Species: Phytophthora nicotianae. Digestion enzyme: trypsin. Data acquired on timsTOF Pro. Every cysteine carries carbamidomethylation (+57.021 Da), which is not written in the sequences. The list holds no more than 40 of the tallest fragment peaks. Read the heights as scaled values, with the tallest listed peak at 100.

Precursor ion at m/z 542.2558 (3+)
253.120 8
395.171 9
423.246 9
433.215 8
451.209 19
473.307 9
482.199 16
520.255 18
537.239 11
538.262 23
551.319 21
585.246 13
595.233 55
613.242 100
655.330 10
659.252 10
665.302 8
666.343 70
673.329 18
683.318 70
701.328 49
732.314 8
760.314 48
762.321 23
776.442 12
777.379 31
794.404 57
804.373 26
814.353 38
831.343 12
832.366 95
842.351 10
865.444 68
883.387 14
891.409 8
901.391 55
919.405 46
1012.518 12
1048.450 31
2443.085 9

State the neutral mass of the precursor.
Taking the proton mass 1.00728 off the m/z and then multiplying by 3 gives 1623.746 Da.

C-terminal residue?
K (lysine).

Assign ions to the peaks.
y5 at 551.319, y6 at 666.343, y7 at 794.404, y8 at 865.444, y9 at 1012.518, b4 at 395.171, b5 at 482.199, b6 at 613.242, b7 at 760.314, b8 at 831.343, y7-NH3 at 777.379, b6-H2O at 595.233, a6 at 585.246, a7 at 732.314

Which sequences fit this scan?
HGEASMFAQDSGIFK [confident, 99%]